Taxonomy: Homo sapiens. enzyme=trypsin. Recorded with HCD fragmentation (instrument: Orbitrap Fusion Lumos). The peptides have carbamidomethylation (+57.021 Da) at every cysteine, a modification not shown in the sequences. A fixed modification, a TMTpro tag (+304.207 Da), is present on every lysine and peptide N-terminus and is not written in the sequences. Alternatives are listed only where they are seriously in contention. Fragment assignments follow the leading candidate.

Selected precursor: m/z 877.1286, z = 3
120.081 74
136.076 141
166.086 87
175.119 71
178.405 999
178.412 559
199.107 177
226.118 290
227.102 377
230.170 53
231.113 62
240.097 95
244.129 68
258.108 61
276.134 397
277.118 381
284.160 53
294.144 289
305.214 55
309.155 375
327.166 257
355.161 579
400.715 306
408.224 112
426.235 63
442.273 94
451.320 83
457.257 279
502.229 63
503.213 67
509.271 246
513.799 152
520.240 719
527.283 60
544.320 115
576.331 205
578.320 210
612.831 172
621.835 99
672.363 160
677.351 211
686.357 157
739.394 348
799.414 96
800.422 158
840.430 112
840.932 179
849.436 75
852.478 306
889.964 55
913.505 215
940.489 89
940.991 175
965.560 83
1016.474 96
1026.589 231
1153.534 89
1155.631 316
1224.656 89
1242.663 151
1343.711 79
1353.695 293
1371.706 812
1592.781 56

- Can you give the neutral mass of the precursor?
  2628.364 Da, which is the difference m/z − 1.00728 multiplied by 3.

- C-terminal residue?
  That is phenylalanine (F).

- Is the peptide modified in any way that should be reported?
  No.

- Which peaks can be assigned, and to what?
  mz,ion
166.086,y1
294.144,y2
520.240,y4
442.273,b1
672.363,b3
800.422,b4
400.715,b4++
913.505,b5
457.257,b5++
1026.589,b6
513.799,b6++
1155.631,b7
578.320,b7++
1242.663,b8
621.835,b8++
1371.706,b9
686.357,b9++
849.436,b12++
276.134,y2-H2O
277.118,y2-NH3
502.229,y4-H2O
503.213,y4-NH3
1224.656,b8-H2O
612.831,b8-H2O++
1353.695,b9-H2O
677.351,b9-H2O++
840.430,b12-H2O++
889.964,b13-H2O++
940.489,b14-H2O++
1343.711,a9
199.107,int EP-CO
226.118,int PQ
227.102,int EP
240.097,int EQ-H2O
258.108,int EQ
309.155,int PQT-H2O
327.166,int PQT
355.161,int EPQ
426.235,int PQTV
527.283,int PQTVT
120.081,imm F
305.214,intact tag
840.932,b12-H2O++ isotope
940.991,b14-H2O++ isotope

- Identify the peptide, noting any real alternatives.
  HTEQLLESEPQTVTLVPEQF
Estimated probability: 0.99

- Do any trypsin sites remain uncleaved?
  Missed cleavages: none.